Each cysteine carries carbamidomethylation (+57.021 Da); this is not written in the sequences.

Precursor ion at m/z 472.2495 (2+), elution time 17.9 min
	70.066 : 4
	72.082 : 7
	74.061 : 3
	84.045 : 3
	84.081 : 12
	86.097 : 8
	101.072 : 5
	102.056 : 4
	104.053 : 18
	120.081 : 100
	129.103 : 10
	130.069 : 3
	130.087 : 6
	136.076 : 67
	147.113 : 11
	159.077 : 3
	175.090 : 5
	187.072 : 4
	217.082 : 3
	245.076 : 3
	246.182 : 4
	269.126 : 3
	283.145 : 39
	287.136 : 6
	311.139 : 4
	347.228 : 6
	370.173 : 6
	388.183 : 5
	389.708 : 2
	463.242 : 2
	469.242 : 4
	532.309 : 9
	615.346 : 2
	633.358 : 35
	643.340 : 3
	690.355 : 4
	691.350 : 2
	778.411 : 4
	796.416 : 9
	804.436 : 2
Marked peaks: 147.113: y1 +K | 246.182: y2 +V | 347.228: y3 +T | 532.309: y5 +GQ | 633.358: y6 +T | 796.416: y7 +Y | 311.139: b2 +FY | 129.103: y1-18 | 130.087: y1-17 | 615.346: y6-18 | 778.411: y7-18 | 389.708: y7-18(2+) | 283.145: a2 | 463.242: precursor-18(2+) | 159.077: int. TG | 269.126: int. TGQ-18 | 287.136: int. TGQ | 388.183: int. TGQT | 72.082: imm V | 74.061: imm T | 84.045: imm Q-17 | 84.081: imm K-17 | 101.072: imm Q | 120.081: imm F | 136.076: imm Y
Top hit: FYTGQTVK
Estimated confidence: 0.99
Not ruled out: -
Formula: C44H66N10O13 | Theoretical neutral mass: 942.4811 Da | Mass error: +3.6 ppm | Share of listed intensity explained: 83% | Cleavages seen: 6 of 7 | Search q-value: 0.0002 | From protein: PTS system, glucose subfamily, IIA component (ptbA, B0MHY1) | Species: Anaerostipes caccae | Residues the ladder does not order: G4-Q5

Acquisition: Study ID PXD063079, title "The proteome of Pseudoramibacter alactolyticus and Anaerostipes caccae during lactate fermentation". Species in the dataset: Anaerostipes caccae and Pseudoramibacter alactolyticus. Recorded for this sample: material: cells; time: mid-exponential phase. Enzyme used for proteolysis: trypsin. The fragmentation method was HCD, and the measurements were made on Q Exactive.